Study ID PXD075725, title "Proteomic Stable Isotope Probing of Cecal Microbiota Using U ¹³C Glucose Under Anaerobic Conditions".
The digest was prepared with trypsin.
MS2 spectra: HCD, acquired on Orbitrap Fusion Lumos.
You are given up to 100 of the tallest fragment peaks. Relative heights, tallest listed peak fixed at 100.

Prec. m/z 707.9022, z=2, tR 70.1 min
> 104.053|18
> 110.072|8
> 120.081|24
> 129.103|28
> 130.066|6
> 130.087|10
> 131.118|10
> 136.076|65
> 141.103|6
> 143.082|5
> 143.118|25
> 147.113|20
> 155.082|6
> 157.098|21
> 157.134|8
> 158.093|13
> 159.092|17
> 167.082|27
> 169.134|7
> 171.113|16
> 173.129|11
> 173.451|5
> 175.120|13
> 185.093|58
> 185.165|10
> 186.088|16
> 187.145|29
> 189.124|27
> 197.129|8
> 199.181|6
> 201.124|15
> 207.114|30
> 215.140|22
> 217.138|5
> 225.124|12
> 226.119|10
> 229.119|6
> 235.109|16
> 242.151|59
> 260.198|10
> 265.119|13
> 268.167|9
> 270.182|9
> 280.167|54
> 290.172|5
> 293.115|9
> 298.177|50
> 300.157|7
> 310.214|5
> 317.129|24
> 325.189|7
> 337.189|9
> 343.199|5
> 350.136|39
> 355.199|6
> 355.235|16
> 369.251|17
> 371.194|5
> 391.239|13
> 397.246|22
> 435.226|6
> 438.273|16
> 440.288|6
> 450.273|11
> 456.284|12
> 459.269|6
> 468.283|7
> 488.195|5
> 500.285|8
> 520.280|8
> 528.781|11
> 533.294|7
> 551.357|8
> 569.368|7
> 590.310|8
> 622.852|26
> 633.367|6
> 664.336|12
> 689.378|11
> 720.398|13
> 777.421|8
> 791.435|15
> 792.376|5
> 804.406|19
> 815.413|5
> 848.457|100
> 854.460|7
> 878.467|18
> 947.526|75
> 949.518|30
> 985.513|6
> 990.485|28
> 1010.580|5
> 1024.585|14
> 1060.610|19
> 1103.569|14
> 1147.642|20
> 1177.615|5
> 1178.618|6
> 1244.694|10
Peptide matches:
#1 VAPSIVGASLEMLK (confidence 0.99)
Calculated monoisotopic mass: 1413.7901 Da
Share of listed intensity explained: 38%
Bond coverage: 12 of 13
Neutral mass: 1413.790 Da
Cleavage: one end was not made by the enzyme
Residues the ladder does not order: V1-A2
Assigned peaks:
y1	147.113
y2	260.198
y3	391.239
y4	520.280
y5	633.367
y6	720.398
y7	791.435
y8	848.457
y9	947.526
y10	1060.610
y11	1147.642
y12	1244.694
y12^2	622.852
b2	171.113
b3	268.167
b4	355.199
b5	468.283
y1-H2O	129.103
y1-NH3	130.087
b4-H2O	337.189
b5-H2O	450.273
a2	143.118
a5	440.288
IVG internal	270.182
PSI-H2O internal	280.167
PSI internal	298.177
PSIV internal	397.246
M immonium	104.053